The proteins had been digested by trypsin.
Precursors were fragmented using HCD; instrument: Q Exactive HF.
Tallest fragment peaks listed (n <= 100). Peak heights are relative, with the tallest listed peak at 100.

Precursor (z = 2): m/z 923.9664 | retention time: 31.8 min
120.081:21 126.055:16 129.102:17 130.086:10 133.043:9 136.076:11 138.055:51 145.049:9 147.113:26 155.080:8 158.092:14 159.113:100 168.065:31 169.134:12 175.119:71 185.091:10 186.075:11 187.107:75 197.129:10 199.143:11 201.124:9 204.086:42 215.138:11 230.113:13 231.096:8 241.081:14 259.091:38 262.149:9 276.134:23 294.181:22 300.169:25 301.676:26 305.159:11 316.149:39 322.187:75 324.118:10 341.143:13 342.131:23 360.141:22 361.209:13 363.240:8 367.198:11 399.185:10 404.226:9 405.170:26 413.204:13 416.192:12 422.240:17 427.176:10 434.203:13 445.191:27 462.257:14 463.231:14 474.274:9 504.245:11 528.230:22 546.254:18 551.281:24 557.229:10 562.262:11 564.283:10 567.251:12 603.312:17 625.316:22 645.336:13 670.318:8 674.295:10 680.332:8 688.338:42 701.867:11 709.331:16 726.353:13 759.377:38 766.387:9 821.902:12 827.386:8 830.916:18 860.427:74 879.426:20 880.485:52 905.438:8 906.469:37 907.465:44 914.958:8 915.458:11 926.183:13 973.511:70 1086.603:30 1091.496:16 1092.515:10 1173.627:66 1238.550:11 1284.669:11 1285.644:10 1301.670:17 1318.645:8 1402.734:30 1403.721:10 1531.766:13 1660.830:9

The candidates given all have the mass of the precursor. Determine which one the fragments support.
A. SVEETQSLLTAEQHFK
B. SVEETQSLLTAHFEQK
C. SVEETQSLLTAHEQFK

C, i.e. SVEETQSLLTAHEQFK. Matched b and y ions stand at 19 for A, 19 for B and 21 for C.

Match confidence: almost certain
Marked peaks: 120.08: imm. F, 129.10: y1-18, 130.09: y1-17, 147.11: y1, 159.11: a2, 187.11: b2, 197.13: internal LT-18, 201.12: internal SL, 215.14: internal LT, 230.11: internal TQ, 231.10: internal ET, 241.08: internal EE-18, 259.09: internal EE, 276.13: internal QF, 294.18: y2, 316.15: b3, 342.13: internal EET-18, 360.14: internal EET, 404.23: y3-18, 422.24: y3, 427.18: b4-18, 445.19: b4, 528.23: b5-18, 551.28: y4, 674.30: b6, 688.34: y5, 701.87: y12(2+), 759.38: y6, 766.39: y13(2+), 821.90: y14-18(2+), 830.92: y14(2+), 860.43: y7, 914.96: parent-18(2+), 915.46: parent-17(2+), 973.51: y8, 1086.60: y9, 1173.63: y10, 1284.67: y11-17, 1301.67: y11, 1402.73: y12, 1531.77: y13, 1660.83: y14